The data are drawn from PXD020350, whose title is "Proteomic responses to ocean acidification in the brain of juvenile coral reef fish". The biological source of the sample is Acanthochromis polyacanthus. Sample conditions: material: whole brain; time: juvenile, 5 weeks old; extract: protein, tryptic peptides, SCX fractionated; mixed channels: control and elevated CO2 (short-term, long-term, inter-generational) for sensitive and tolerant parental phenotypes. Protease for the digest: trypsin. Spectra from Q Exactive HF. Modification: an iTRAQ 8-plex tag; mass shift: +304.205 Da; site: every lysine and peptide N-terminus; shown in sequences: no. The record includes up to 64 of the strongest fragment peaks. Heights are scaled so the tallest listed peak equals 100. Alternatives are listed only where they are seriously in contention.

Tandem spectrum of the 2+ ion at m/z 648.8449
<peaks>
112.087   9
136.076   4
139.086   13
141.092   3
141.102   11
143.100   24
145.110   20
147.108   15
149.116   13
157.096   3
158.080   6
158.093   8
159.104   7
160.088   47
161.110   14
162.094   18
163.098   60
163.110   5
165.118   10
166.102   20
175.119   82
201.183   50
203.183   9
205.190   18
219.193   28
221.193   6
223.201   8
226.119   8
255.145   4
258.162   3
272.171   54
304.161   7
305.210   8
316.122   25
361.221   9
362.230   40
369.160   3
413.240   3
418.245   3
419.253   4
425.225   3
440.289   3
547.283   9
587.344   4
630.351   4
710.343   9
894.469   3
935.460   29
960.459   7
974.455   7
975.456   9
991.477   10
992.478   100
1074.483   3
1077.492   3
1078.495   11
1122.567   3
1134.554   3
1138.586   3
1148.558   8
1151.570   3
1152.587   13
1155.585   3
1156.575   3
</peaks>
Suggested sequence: GPQYGSVER (confidence 99%)
Mods: only the fixed ones; Formula: C49[13C]7H89N16[15N]O18; Share of listed intensity explained: 23%; Cleavages seen: 6 of 8; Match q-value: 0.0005; Protein match: Protein kinase C and casein kinase substrate in neurons 1a (A0A3Q1F9L7); Precursor neutral mass: 1295.675 Da; Order taken from the database: P2-Q3, G5-S6
Identified fragments:
112.087  Imm-R-NH3
136.076  Imm-Y
158.093  y1-NH3
175.119  y1
304.161  y2
305.210  whole tag
362.230  b1
547.283  y5
587.344  b3
710.343  y6
894.469  b6
935.460  y8
1122.567  b8